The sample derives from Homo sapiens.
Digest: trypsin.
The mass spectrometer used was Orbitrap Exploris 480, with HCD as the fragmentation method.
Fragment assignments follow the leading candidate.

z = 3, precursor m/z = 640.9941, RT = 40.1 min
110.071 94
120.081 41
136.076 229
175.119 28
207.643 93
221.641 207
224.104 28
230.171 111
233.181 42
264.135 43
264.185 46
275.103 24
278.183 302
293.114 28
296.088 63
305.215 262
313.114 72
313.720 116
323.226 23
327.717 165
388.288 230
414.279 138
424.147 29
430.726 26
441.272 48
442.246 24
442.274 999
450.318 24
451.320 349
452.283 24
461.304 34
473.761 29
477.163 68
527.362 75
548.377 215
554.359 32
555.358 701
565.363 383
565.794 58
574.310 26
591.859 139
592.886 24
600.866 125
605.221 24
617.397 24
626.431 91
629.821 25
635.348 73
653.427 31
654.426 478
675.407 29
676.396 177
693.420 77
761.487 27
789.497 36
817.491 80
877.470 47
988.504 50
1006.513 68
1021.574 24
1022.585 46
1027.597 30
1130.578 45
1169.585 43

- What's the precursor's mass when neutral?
  Neutral mass: 1919.960 Da; formula: (m/z − 1.00728) × 3.

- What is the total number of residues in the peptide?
  It has 10 residues.

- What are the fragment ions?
  - y1, 451.320
- y2, 565.363
- y3, 693.420
- b1, 442.274
- b1 2+, 221.641
- b2, 555.358
- b2 2+, 278.183
- b3, 654.426
- b3 2+, 327.717
- b4, 817.491
- y3-H2O, 675.407
- y3-NH3, 676.396
- y5-H3PO4, 877.470
- y6-H3PO4, 1006.513
- y7-H3PO4, 1169.585
- b7-H3PO4, 1130.578
- b7-H3PO4 2+, 565.794
- b8-H3PO4 2+, 629.821
- a1, 414.279
- a2, 527.362
- a3, 626.431
- a4, 789.497
- internal YE-H2O, 275.103
- internal YE, 293.114
- Imm-H, 110.071
- Imm-Y, 136.076
- intact tag, 305.215

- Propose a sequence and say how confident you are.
  - [+304.2071]-HLVYES[+79.9663]DQNK[+304.2071] (firm, 99%)

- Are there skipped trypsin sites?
  Missed sites: 0.